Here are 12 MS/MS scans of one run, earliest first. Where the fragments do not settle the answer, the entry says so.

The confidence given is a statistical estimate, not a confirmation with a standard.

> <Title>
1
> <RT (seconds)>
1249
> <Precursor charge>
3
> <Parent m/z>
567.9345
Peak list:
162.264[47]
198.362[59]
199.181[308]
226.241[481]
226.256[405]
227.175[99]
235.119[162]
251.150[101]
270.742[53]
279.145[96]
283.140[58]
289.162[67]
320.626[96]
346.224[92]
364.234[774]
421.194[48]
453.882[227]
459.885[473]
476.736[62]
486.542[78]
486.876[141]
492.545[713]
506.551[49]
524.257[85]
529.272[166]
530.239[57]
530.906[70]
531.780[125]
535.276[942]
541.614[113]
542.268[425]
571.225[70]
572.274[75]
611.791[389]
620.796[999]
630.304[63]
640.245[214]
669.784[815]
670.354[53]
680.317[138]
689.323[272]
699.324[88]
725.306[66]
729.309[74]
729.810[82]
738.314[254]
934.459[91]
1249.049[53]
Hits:
  IIHPGQC(+57.02)QKPSS(+79.97)GGR, 0.70
  IIHPGQC(+57.02)QKPS(+79.97)SGGR, 0.20
Identified fragments for the first candidate:
m/z 199.181: a2
m/z 227.175: b2
m/z 235.119: int(HP)
m/z 251.150: int(IH)
m/z 283.140: int(PGQ)
m/z 289.162: y3
m/z 320.626: y6(2+)
m/z 346.224: b3-H2O
m/z 364.234: b3
m/z 492.545: y13(3+)
m/z 530.239: y14(3+)
m/z 531.780: b9(2+)
m/z 535.276: parent-H3PO4(3+)
m/z 542.268: y6-H3PO4
m/z 571.225: int(PGQC(+57.02)Q)
m/z 572.274: y11-H3PO4(2+)
m/z 620.796: y12-H3PO4(2+)
m/z 640.245: y6
m/z 669.784: y12(2+)
m/z 689.323: y13-H3PO4(2+)
m/z 699.324: int(PGQC(+57.02)QK)
m/z 729.309: y13-H2O(2+)
m/z 729.810: y13-H2O(2+)+i
m/z 738.314: y13(2+)
m/z 934.459: b8

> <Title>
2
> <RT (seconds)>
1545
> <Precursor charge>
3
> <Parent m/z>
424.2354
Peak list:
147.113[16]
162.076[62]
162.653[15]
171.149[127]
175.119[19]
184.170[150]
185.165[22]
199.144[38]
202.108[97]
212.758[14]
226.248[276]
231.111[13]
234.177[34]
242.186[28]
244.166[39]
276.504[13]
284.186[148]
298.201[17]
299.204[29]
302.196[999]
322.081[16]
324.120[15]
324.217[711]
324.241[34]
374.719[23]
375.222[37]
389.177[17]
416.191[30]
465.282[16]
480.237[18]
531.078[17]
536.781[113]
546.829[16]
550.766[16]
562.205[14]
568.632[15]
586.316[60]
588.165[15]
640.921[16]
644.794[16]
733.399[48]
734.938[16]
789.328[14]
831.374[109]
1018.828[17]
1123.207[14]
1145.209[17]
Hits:
  VVLKPVSHS(+79.97)PK, 0.75
  VVLKPVS(+79.97)HSPK, 0.20
Identified fragments for the first candidate:
m/z 147.113: y1
m/z 171.149: a2
m/z 199.144: b2
m/z 244.166: y2
m/z 416.191: y7(2+)
m/z 465.282: b9-H3PO4(2+)
m/z 480.237: y8(2+)
m/z 536.781: y9(2+)
m/z 586.316: y10(2+)
m/z 733.399: y7-H3PO4
m/z 831.374: y7

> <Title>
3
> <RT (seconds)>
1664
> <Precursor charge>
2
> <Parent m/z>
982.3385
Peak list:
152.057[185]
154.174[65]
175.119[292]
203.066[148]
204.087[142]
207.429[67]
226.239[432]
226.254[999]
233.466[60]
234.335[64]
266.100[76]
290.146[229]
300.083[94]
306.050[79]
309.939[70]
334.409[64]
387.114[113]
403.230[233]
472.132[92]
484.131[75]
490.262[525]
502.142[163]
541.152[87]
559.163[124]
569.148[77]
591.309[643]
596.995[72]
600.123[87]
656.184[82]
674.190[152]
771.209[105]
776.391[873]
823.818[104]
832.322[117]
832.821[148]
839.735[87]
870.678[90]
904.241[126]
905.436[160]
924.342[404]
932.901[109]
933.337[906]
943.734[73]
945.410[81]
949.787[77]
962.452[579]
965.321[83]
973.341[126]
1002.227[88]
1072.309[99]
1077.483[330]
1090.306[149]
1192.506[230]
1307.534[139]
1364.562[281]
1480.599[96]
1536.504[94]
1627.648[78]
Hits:
  SDDS(+79.97)DGDDDGEGQTSLDR, 0.95
Mass error: +1.2 ppm; Matched intensity: 54%; Bonds covered: 13 of 17; Order taken from the database: S1-D2, D3-D5, G12-Q13
Identified fragments:
m/z 175.119: y1
m/z 203.066: b2
m/z 290.146: y2
m/z 300.083: b3-H2O
m/z 387.114: b4-H3PO4
m/z 403.230: y3
m/z 490.262: y4
m/z 502.142: b5-H3PO4
m/z 559.163: b6-H3PO4
m/z 591.309: y5
m/z 600.123: b5
m/z 674.190: b7-H3PO4
m/z 776.391: y7
m/z 832.322: y16-H3PO4(2+)
m/z 832.821: y16-H3PO4(2+)+i
m/z 904.241: b9-H3PO4
m/z 905.436: y8
m/z 962.452: y9
m/z 973.341: parent-H2O(2+)
m/z 1002.227: b9
m/z 1077.483: y10
m/z 1090.306: b11-H3PO4
m/z 1192.506: y11
m/z 1307.534: y12
m/z 1364.562: y13

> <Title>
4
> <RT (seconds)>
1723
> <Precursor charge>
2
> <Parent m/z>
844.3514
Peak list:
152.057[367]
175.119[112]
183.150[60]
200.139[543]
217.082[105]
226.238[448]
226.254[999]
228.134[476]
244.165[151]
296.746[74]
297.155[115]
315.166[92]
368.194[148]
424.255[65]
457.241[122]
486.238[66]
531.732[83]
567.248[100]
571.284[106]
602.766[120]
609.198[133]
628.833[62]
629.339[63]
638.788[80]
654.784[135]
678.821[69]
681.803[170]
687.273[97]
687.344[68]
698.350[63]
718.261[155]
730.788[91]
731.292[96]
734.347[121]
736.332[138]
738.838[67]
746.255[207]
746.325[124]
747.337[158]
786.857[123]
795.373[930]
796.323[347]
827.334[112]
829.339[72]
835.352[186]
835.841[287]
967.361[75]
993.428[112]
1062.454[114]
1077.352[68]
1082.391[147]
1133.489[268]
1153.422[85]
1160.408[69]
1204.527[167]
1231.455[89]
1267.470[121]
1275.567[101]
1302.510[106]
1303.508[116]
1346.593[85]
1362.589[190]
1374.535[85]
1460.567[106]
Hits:
  NLSAAAS(+79.97)GSDYHTGEK, 0.95
Mass error: -0.2 ppm; Matched intensity: 41%; Bonds covered: 7 of 15; Order taken from the database: N1-L2, A6-S7, G8-D10, H12-K16
Identified fragments:
m/z 200.139: a2
m/z 228.134: b2
m/z 297.155: b3-H2O
m/z 315.166: b3
m/z 368.194: b4-H2O
m/z 457.241: b5
m/z 531.732: y10-H3PO4(2+)
m/z 567.248: y11-H3PO4(2+)
m/z 571.284: y5
m/z 602.766: y12-H3PO4(2+)
m/z 681.803: y14-H3PO4(2+)
m/z 687.273: y13(2+)
m/z 730.788: y14(2+)
m/z 731.292: y14(2+)+i
m/z 734.347: y6
m/z 835.352: parent-H2O(2+)
m/z 835.841: parent-NH3(2+)
m/z 993.428: y9
m/z 1062.454: y10-H3PO4
m/z 1133.489: y11-H3PO4
m/z 1204.527: y12-H3PO4
m/z 1231.455: y11
m/z 1275.567: y13-H3PO4
m/z 1302.510: y12
m/z 1303.508: y12+i
m/z 1362.589: y14-H3PO4
m/z 1460.567: y14

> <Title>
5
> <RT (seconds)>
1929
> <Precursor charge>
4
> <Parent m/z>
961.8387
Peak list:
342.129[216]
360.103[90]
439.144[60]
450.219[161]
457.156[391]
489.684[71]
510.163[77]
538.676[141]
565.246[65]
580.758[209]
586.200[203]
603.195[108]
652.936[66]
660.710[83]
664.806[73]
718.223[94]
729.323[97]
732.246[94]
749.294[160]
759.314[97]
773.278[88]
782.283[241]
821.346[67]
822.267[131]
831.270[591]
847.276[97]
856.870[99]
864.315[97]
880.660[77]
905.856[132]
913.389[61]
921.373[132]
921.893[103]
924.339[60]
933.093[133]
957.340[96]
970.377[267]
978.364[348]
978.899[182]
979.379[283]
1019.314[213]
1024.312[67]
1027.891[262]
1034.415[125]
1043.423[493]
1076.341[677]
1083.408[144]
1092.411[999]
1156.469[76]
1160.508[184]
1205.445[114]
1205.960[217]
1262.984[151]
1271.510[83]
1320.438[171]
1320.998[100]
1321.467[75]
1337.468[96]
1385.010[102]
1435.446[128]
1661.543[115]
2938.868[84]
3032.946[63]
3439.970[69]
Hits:
  KNEEEESKDAPAES(+79.97)DAEDEPEDDEGGDDS(+79.97)DSESK, 0.99
Mass error: -1.8 ppm; Matched intensity: 81%; Bonds covered: 17 of 33; Order taken from the database: K1-E6, S7-A10, P11-A12, S14-A16, P20-E21, G26-D27, S31-K34
Identified fragments:
m/z 342.129: int(DEP)
m/z 360.103: int(EDD)
m/z 450.219: y4
m/z 457.156: int(PEDD)
m/z 489.684: y10-H3PO4(2+)
m/z 510.163: y9(2+)
m/z 538.676: y10(2+)
m/z 565.246: y5
m/z 580.758: b10(2+)
m/z 586.200: int(PEDDE)
m/z 603.195: y11(2+)
m/z 660.710: y12(2+)
m/z 664.806: b12(2+)
m/z 718.223: y13(2+)
m/z 729.323: b13(2+)
m/z 732.246: y6
m/z 749.294: y7-H3PO4
m/z 759.314: b6
m/z 782.283: y15-H3PO4(2+)
m/z 821.346: b15-H3PO4(2+)
m/z 822.267: y15-H2O(2+)
m/z 831.270: y15(2+)
m/z 847.276: y7
m/z 856.870: b16-H3PO4(2+)
m/z 864.315: y8-H3PO4
m/z 880.660: b23(3+)
m/z 905.856: b16(2+)
m/z 957.340: parent-H2O(4+)
m/z 970.377: b17(2+)
m/z 978.364: y10-H3PO4
m/z 978.899: b18-H3PO4(2+)
m/z 1019.314: y9
m/z 1027.891: b18(2+)
m/z 1043.423: b19-H3PO4(2+)
m/z 1076.341: y10
m/z 1083.408: b19-H2O(2+)
m/z 1092.411: b19(2+)
m/z 1156.469: b21-H3PO4(2+)
m/z 1160.508: b10
m/z 1262.984: b22(2+)
m/z 1271.510: b23-H3PO4(2+)
m/z 1337.468: y13-H3PO4
m/z 1385.010: b24(2+)
m/z 1435.446: y13
m/z 1661.543: y15

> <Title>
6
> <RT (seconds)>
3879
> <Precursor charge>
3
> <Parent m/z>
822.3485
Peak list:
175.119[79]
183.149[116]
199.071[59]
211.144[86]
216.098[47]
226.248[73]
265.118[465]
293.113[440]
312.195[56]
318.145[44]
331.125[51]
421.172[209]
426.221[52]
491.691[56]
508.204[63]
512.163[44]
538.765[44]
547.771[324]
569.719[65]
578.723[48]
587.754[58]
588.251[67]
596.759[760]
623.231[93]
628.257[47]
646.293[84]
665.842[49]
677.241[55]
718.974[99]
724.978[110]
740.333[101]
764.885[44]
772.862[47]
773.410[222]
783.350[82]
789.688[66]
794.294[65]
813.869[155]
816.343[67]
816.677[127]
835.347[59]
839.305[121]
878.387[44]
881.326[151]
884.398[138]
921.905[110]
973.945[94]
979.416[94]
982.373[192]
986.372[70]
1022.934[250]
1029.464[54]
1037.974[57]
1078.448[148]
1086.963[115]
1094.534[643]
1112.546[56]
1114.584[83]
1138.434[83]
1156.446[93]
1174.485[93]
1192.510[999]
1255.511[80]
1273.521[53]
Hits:
  YEQSDSEFSTVPLTSSNS(+79.97)NHR, 0.65
  YEQSDSEFSTVPLTSS(+79.97)NSNHR, 0.30
Identified fragments for the first candidate:
m/z 175.119: y1
m/z 183.149: int(PL-CO)
m/z 211.144: int(PL)
m/z 216.098: int(QS)
m/z 265.118: a2
m/z 293.113: b2
m/z 331.125: int(QSD)
m/z 421.172: b3
m/z 426.221: y3
m/z 491.691: y8(2+)
m/z 508.204: b4
m/z 547.771: y10-H3PO4(2+)
m/z 587.754: y10-H2O(2+)
m/z 588.251: y10-NH3(2+)
m/z 596.759: y10(2+)
m/z 623.231: b5
m/z 646.293: y11(2+)
m/z 724.978: y19(3+)
m/z 740.333: y13(2+)
m/z 764.885: y14-H3PO4(2+)
m/z 783.350: y7-H3PO4
m/z 789.688: parent-H3PO4(3+)
m/z 794.294: y6
m/z 813.869: y14(2+)
m/z 816.343: parent-H2O(3+)
m/z 816.677: parent-NH3(3+)
m/z 839.305: b7
m/z 878.387: y15(2+)
m/z 881.326: y7
m/z 884.398: y8-H3PO4
m/z 921.905: y16(2+)
m/z 973.945: y18-H3PO4(2+)
m/z 979.416: y17(2+)
m/z 982.373: y8
m/z 986.372: b8
m/z 1022.934: y18(2+)
m/z 1037.974: y19-H3PO4(2+)
m/z 1086.963: y19(2+)
m/z 1094.534: y10-H3PO4
m/z 1156.446: b10-H2O
m/z 1192.510: y10
m/z 1255.511: b11-H2O
m/z 1273.521: b11

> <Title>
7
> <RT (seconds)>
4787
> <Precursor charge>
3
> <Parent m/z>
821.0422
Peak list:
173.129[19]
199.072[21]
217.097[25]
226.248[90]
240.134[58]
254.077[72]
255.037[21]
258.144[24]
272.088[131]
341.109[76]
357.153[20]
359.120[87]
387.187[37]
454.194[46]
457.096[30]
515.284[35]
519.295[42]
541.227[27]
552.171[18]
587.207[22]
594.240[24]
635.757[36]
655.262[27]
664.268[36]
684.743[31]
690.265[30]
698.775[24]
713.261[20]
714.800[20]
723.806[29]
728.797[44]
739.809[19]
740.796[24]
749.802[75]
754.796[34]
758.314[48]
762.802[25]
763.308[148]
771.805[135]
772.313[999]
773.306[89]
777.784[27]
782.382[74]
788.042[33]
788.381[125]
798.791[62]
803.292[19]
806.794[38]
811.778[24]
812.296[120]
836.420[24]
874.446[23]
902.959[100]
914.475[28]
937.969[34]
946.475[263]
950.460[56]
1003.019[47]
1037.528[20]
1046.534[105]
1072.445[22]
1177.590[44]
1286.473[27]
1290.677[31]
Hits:
  S(+79.97)SDSLSGTNELLNINSETPM(+15.99)KK, 0.50
  SS(+79.97)DSLSGTNELLNINSETPM(+15.99)KK, 0.45
Identified fragments for the first candidate:
m/z 240.134: int(LSG-H2O)
m/z 255.037: b2
m/z 258.144: int(LSG)
m/z 272.088: b3-H3PO4
m/z 359.120: b4-H3PO4
m/z 457.096: b4
m/z 519.295: y4
m/z 552.171: b5-H2O
m/z 788.381: parent-H3PO4(3+)
m/z 836.420: y7
m/z 874.446: y15(2+)
m/z 902.959: y16(2+)
m/z 914.475: y17-CH4SO(2+)
m/z 937.969: y17-NH3(2+)
m/z 946.475: y17(2+)
m/z 950.460: y8
m/z 1003.019: y18(2+)
m/z 1037.528: y19-H2O(2+)
m/z 1046.534: y19(2+)
m/z 1177.590: y10
m/z 1290.677: y11

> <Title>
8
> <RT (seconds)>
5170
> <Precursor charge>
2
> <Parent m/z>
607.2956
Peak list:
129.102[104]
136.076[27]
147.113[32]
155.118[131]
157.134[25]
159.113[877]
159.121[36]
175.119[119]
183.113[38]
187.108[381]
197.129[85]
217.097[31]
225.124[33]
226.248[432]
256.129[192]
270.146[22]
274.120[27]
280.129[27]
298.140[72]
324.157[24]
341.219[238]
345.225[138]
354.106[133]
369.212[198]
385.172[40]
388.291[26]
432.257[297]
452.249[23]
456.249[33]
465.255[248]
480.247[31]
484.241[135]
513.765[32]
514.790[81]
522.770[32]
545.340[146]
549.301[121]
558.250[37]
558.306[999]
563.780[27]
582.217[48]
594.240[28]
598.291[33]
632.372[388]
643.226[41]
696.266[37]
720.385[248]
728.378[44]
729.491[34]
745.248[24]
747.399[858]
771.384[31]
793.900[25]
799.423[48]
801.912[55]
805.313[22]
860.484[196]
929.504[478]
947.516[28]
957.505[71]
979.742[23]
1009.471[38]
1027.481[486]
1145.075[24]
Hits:
  SVS(+79.97)LDSLSGLR, 0.99
Mass error: +1.2 ppm; Matched intensity: 72%; Bonds covered: 9 of 10; Order taken from the database: G9-L10
Identified fragments:
m/z 159.113: a2
m/z 175.119: y1
m/z 187.108: b2
m/z 256.129: b3-H3PO4
m/z 345.225: y3
m/z 354.106: b3
m/z 369.212: b4-H3PO4
m/z 432.257: y4
m/z 465.255: y9-H3PO4(2+)
m/z 484.241: b5-H3PO4
m/z 514.790: y10-H3PO4(2+)
m/z 545.340: y5
m/z 558.306: parent-H3PO4(2+)
m/z 563.780: y10(2+)
m/z 582.217: b5
m/z 598.291: parent-H2O(2+)
m/z 632.372: y6
m/z 747.399: y7
m/z 771.384: b8-H3PO4
m/z 860.484: y8
m/z 929.504: y9-H3PO4
m/z 1009.471: y9-H2O
m/z 1027.481: y9

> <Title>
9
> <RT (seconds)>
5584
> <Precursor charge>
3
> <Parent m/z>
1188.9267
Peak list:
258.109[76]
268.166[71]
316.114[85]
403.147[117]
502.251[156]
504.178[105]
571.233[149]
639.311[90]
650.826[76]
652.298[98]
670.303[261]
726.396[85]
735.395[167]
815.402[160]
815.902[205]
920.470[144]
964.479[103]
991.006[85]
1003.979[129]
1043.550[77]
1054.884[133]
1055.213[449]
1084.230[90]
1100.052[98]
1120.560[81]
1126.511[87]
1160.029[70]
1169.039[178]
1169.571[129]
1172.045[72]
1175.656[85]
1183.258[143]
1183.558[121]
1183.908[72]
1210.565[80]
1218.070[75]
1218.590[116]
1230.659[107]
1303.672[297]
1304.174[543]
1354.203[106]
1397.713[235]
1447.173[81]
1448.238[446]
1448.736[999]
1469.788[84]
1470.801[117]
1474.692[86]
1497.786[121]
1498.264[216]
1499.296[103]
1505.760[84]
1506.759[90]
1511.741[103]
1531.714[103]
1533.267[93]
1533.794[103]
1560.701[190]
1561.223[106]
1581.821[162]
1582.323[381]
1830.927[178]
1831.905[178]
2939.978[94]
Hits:
  AEDSPAVTSTPLVVTEHPVEPTTELPVEHPEEK, 0.90
Mass error: +1.8 ppm; Matched intensity: 54%; Bonds covered: 15 of 32; Protein: Dehydrin COR47 (COR47, P31168); Location: 202-234; Order taken from the database: A1-D3, P11-L12, V13-H17, V19-E20, P21-L25, P26-E28, P30-K33
Identified fragments:
m/z 268.166: int(PAV)
m/z 316.114: b3
m/z 403.147: b4
m/z 502.251: y4
m/z 571.233: b6
m/z 639.311: y5
m/z 652.298: b7-H2O
m/z 670.303: b7
m/z 964.479: y8
m/z 1120.560: b22-H2O(2+)
m/z 1169.571: b12
m/z 1183.258: parent-NH3(3+)
m/z 1303.672: y23(2+)
m/z 1304.174: y23(2+)+i
m/z 1354.203: y24(2+)
m/z 1397.713: y25(2+)
m/z 1448.238: y26(2+)
m/z 1448.736: y26(2+)+i
m/z 1497.786: y27(2+)
m/z 1505.760: y13
m/z 1506.759: y13+i
m/z 1533.267: y28(2+)
m/z 1581.821: y29(2+)
m/z 1582.323: y29(2+)+i
m/z 1830.927: y16
m/z 1831.905: b18

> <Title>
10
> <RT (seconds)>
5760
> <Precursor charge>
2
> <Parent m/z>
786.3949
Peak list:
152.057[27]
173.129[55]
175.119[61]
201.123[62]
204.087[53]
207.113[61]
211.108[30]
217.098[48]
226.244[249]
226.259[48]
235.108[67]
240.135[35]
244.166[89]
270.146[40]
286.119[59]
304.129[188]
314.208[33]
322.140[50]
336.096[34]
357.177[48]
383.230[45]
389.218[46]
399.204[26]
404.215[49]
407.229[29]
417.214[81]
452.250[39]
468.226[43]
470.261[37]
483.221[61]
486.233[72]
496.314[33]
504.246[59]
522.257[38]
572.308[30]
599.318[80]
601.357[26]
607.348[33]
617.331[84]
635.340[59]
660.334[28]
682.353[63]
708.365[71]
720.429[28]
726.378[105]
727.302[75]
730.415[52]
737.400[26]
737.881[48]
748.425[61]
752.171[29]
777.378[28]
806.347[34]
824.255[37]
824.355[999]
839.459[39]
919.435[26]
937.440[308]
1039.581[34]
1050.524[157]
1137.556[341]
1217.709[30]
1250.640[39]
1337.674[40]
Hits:
  FSSLSLLPSQTS(+79.97)PK, 0.70
  FSSLSLLPSQT(+79.97)SPK, 0.10
  FSSLSLLPS(+79.97)QTSPK, 0.05
Identified fragments for the first candidate:
m/z 173.129: int(SL-CO)
m/z 201.123: int(SL)
m/z 207.113: a2
m/z 217.098: b2-H2O
m/z 235.108: b2
m/z 244.166: y2
m/z 304.129: b3-H2O
m/z 314.208: int(LSL)
m/z 322.140: b3
m/z 417.214: b4-H2O
m/z 504.246: b5-H2O
m/z 522.257: b5
m/z 607.348: a6
m/z 617.331: b6-H2O
m/z 635.340: b6
m/z 660.334: y12-H2O(2+)
m/z 720.429: a7
m/z 726.378: y7-H3PO4
m/z 727.302: y6
m/z 730.415: b7-H2O
m/z 737.400: parent-H3PO4(2+)
m/z 748.425: b7
m/z 777.378: parent-H2O(2+)
m/z 806.347: y7-H2O
m/z 824.355: y7
m/z 839.459: y8-H3PO4
m/z 919.435: y8-H2O
m/z 937.440: y8
m/z 1039.581: y10-H3PO4
m/z 1050.524: y9
m/z 1137.556: y10
m/z 1250.640: y11
m/z 1337.674: y12

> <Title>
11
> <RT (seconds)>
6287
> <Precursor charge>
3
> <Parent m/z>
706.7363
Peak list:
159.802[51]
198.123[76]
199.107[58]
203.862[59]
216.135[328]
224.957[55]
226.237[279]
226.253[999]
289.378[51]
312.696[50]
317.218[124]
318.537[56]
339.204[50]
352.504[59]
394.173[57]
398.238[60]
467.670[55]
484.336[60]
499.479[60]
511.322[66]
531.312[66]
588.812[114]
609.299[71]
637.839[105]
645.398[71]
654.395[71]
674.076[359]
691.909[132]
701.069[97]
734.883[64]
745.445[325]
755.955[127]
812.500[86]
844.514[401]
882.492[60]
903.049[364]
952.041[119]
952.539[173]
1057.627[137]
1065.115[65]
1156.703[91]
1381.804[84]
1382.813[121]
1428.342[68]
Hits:
  SKS(+79.97)IIKPQVNVVTIVDGLK, 0.99
Mass error: +0.5 ppm; Matched intensity: 54%; Bonds covered: 9 of 18; Order taken from the database: S1-K2, S3-I5, P7-Q8, N10-V11, T13-I14, V15-D16, G17-K19
Identified fragments:
m/z 198.123: b2-H2O
m/z 199.107: b2-NH3
m/z 216.135: b2
m/z 317.218: y3
m/z 394.173: int(S(+79.97)II)
m/z 398.238: b4-H3PO4
m/z 511.322: b5-H3PO4
m/z 531.312: y5
m/z 609.299: b5
m/z 637.839: b11(2+)
m/z 674.076: parent-H3PO4(3+)
m/z 701.069: parent-NH3(3+)
m/z 745.445: y7
m/z 844.514: y8
m/z 903.049: y17-H3PO4(2+)
m/z 952.041: y17(2+)
m/z 952.539: y17(2+)+i
m/z 1057.627: y10
m/z 1156.703: y11
m/z 1381.804: y13
m/z 1382.813: y13+i

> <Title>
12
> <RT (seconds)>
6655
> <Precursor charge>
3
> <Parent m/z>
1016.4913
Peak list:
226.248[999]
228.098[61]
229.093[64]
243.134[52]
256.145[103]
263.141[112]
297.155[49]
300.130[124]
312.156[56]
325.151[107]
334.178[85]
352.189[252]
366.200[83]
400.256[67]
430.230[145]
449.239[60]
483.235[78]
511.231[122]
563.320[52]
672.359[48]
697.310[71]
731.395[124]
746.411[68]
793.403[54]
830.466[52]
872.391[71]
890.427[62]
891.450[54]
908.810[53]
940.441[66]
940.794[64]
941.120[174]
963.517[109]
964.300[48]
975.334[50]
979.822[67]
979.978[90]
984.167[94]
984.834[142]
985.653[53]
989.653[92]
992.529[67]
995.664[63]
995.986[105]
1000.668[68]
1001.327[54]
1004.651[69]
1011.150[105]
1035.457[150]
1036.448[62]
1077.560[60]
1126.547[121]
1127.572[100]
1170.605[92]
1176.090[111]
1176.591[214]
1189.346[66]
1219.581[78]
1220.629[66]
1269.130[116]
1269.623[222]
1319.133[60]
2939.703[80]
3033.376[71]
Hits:
  (+42.01)-ANPWWVGNVAIGGVES(+79.97)PVTSSAPSLHHR, 0.55
  (+42.01)-ANPWWVGNVAIGGVESPVTSS(+79.97)APSLHHR, 0.15
  (+42.01)-ANPWWVGNVAIGGVESPVTS(+79.97)SAPSLHHR, 0.15
  (+42.01)-ANPWWVGNVAIGGVESPVT(+79.97)SSAPSLHHR, 0.05
Protein: AT-hook motif nuclear-localized protein 15 (AHL15, Q9M2S3); Location: 2-29
Identified fragments for the first candidate:
m/z 228.098: b2
m/z 297.155: a3
m/z 325.151: b3
m/z 449.239: y3
m/z 483.235: a4
m/z 511.231: b4
m/z 697.310: b5
m/z 746.411: y6
m/z 793.403: y15-H3PO4(2+)
m/z 940.794: y26(3+)
m/z 941.120: y26(3+)+i
m/z 1077.560: y22-H3PO4(2+)
m/z 1126.547: y22(2+)
m/z 1176.090: y23(2+)
m/z 1176.591: y23(2+)+i
m/z 1269.130: y24(2+)
m/z 1269.623: y24(2+)+i

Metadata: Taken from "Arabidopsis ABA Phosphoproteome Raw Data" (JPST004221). The sample originates from Arabidopsis thaliana. Phosphopeptides enriched by HAMMOC (hydroxy acid-modified metal oxide chromatography); label-free quantification by data-dependent acquisition on a Q Exactive. Conditions of this sample: strain: Col-0; genotype: wild type; material: root; treatment: abscisic acid (ABA); dose: 50 µM; time: 0 min; extract: phosphopeptide enrichment (HAMMOC). The digestion used trypsin. Which instrument and fragmentation? Q Exactive and HCD.